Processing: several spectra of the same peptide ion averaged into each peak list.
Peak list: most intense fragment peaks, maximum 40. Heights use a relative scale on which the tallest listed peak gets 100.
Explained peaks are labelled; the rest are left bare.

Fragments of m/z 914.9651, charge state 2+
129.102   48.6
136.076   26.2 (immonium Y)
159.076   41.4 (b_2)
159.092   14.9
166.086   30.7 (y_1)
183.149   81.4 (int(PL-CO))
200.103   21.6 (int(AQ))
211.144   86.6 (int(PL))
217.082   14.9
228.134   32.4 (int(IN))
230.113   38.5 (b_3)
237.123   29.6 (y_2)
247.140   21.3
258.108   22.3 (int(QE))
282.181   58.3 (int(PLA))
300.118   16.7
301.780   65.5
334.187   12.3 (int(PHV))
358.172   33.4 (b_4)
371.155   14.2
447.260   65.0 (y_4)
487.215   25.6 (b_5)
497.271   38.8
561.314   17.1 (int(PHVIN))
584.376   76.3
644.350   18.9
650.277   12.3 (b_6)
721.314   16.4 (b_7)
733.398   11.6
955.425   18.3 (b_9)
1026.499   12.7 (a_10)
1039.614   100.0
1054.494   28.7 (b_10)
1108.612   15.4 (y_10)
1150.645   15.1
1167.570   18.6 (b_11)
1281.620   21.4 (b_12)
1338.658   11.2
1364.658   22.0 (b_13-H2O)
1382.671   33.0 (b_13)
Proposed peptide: TGAQEYAPHVINTPLAF
Reliability: high
Not ruled out: -
Mods: none; Elemental formula: C84H125N21O25; Calculated monoisotopic mass: 1827.9155 Da; Matched intensity: 64%; Bonds covered: 13 of 16; Species: Escherichia coli; Stretches of unproven order: T1-G2, P8-H9, P14-L15

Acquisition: Source organism: Escherichia coli. MS2 fragmentation method: HCD.